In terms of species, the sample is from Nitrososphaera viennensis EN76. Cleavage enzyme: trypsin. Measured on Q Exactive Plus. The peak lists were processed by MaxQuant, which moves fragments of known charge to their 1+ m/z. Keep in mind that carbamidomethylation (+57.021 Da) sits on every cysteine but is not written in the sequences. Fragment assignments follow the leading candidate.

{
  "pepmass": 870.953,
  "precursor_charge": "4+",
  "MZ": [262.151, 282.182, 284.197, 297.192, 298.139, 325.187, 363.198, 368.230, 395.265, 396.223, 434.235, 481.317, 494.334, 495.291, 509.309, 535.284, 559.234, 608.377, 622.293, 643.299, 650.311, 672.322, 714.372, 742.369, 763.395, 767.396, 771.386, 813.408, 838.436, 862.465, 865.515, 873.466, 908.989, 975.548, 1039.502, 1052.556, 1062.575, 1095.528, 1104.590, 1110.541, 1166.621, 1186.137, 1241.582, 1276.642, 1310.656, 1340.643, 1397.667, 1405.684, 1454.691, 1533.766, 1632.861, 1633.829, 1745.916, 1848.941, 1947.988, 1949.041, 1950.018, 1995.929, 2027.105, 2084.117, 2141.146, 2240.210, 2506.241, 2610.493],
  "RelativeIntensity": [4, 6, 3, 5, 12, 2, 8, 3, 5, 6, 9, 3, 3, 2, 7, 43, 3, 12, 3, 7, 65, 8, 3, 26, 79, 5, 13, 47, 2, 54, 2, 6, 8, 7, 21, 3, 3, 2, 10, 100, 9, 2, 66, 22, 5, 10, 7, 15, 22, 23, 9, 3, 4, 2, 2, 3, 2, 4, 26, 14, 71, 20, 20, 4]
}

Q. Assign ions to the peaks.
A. {"y2": 262.151, "y3": 363.198, "y4": 434.235, "y5": 535.284, "y6": 650.311, "y7": 763.395, "y8": 862.465, "y9": 975.548, "y10": 1104.590, "y12": 1276.642, "y13": 1405.684, "y14": 1533.766, "y14++": 767.396, "y15": 1632.861, "y16": 1745.916, "y16++": 873.466, "y17++": 908.989, "y19": 2027.105, "y20": 2084.117, "y21": 2141.146, "y22": 2240.210, "y23++": 1186.137, "b6": 643.299, "b7": 742.369, "b8": 813.408, "b10": 1039.502, "b11": 1110.541, "b12": 1241.582, "b13": 1340.643, "b14": 1397.667, "b15": 1454.691, "b19": 1848.941, "b25": 2506.241, "y21-NH3++": 1062.575, "a7": 714.372, "internal PIA": 282.182, "internal ALV": 284.197, "internal APE": 298.139, "internal GGPI": 325.187, "internal PIAL": 395.265, "internal PIALV": 494.334}

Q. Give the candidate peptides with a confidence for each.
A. GFMIGHVAPEAMVGGPIALVKEGDEIVIDTATSR
How sure: 0.99